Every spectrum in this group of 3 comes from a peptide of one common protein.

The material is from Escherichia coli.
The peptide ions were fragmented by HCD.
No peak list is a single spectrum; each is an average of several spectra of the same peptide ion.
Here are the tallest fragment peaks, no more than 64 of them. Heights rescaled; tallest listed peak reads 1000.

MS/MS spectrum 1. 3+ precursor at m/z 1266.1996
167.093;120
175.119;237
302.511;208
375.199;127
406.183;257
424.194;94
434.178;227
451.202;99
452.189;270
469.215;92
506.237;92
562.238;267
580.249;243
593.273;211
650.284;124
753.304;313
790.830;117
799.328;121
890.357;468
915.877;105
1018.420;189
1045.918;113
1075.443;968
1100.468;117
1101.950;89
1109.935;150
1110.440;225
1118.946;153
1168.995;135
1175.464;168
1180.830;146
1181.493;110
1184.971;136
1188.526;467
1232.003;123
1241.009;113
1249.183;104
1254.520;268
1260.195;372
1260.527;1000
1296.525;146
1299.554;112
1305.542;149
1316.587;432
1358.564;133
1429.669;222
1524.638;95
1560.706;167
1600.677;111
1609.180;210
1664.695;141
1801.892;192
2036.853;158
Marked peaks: 175.119: y(1), 375.199: y(3), 424.194: a(4), 434.178: b(4)-H2O, 451.202: int. QGHQ, 452.189: b(4), 506.237: y(4), 562.238: b(5)-H2O, 580.249: b(5), 593.273: y(5), 650.284: y(11)-NH3 2+, 753.304: y(6), 790.830: b(15)-NH3 2+, 799.328: b(15) 2+, 890.357: y(7), 915.877: b(17)-NH3 2+, 1018.420: y(8), 1045.918: b(19)-NH3 2+, 1075.443: y(9), 1100.468: y(18) 2+, 1109.935: b(20)-H2O 2+, 1110.440: b(20)-NH3 2+, 1118.946: b(20) 2+, 1168.995: y(19) 2+, 1175.464: b(21)-H2O 2+, 1188.526: y(10), 1232.003: b(22)-H2O 2+, 1241.009: b(22) 2+, 1260.195: precursor-H2O 3+, 1260.527: precursor-NH3 3+, 1296.525: b(23)-NH3 2+, 1299.554: y(11)-NH3, 1316.587: y(11), 1429.669: y(12), 1560.706: y(13), 1600.677: y(28)-NH3 2+, 1609.180: y(28) 2+, 1664.695: y(29)-NH3 2+, 2036.853: y(17)
Sequence: EQGHQGNTTETGGYHYSMEEMLQLGQHC[+57.0215]SMAER
Confidence in the match: 0.99

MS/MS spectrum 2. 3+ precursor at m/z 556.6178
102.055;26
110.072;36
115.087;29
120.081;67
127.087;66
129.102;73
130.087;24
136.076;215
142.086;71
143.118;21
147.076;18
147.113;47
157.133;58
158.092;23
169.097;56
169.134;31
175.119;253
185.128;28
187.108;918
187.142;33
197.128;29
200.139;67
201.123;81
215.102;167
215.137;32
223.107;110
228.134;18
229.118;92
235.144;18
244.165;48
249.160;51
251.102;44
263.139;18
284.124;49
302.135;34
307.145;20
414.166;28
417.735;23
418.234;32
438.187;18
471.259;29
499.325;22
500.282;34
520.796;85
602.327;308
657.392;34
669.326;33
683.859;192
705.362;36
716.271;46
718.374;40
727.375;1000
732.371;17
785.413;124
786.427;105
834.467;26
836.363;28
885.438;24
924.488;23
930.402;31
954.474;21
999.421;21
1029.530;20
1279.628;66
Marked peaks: 136.076: Imm-Y, 158.092: y(1)-NH3, 175.119: y(1), 187.108: a(2), 201.123: int. LD-CO, 215.102: b(2), 223.107: int. SY-CO, 229.118: int. LD, 235.144: int. YV-CO, 251.102: int. SY, 263.139: int. YV, 284.124: b(3)-H2O, 302.135: b(3), 414.166: int. SYY, 471.259: y(8) 2+, 500.282: y(4), 520.796: y(9) 2+, 602.327: y(10) 2+, 683.859: y(11) 2+, 718.374: y(12)-H2O 2+, 727.375: y(12) 2+, 785.413: y(7), 786.427: y(7) 13C, 924.488: y(8)-NH3
Sequence: DVSYYVRPSTPLDR
Confidence in the match: 0.99

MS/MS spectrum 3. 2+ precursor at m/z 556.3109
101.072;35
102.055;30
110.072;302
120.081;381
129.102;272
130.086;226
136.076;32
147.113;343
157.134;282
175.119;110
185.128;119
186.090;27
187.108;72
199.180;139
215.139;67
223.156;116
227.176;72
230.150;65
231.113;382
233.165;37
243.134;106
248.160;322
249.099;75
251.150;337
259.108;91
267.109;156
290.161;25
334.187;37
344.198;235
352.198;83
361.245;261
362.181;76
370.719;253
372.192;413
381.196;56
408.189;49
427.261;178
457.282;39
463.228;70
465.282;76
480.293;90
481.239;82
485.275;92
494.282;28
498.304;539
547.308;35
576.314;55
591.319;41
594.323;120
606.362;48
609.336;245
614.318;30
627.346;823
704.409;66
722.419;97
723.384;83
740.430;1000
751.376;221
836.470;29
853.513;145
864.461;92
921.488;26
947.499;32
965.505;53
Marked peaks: 102.055: Imm-E, 110.072: Imm-H, 120.081: Imm-F, 129.102: y(1)-H2O, 130.086: y(1)-NH3, 147.113: y(1), 199.180: int. IL-CO, 215.139: int. LT, 223.156: int. HL-CO, 227.176: int. IL, 230.150: y(2)-H2O, 231.113: a(2), 243.134: int. LE, 248.160: y(2), 249.099: int. EH-H2O, 251.150: int. HL, 259.108: b(2), 267.109: int. EH, 334.187: int. HLT-H2O, 344.198: a(3), 352.198: int. HLT, 361.245: y(3), 370.719: y(6) 2+, 372.192: b(3), 427.261: y(7) 2+, 457.282: a(4), 480.293: y(4)-H2O, 481.239: int. EHLT, 485.275: b(4), 498.304: y(4), 547.308: precursor-H2O 2+, 609.336: y(5)-H2O, 614.318: b(5), 627.346: y(5), 722.419: y(6)-H2O, 723.384: a(6), 740.430: y(6), 751.376: b(6), 836.470: a(7), 853.513: y(7), 864.461: b(7), 947.499: b(8)-H2O, 965.505: b(8)
Sequence: E[-18.0106]FILEHLTK
Confidence in the match: 0.99

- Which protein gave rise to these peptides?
  Ribonuclease R (rnr, P21499).

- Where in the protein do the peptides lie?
  EFILEHLTK (22-30), DVSYYVRPSTPLDR (301-314), EQGHQGNTTETGGYHYSMEEMLQLGQHCSMAER (589-621).

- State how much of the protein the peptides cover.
  7%, that is 56 of 813 residues.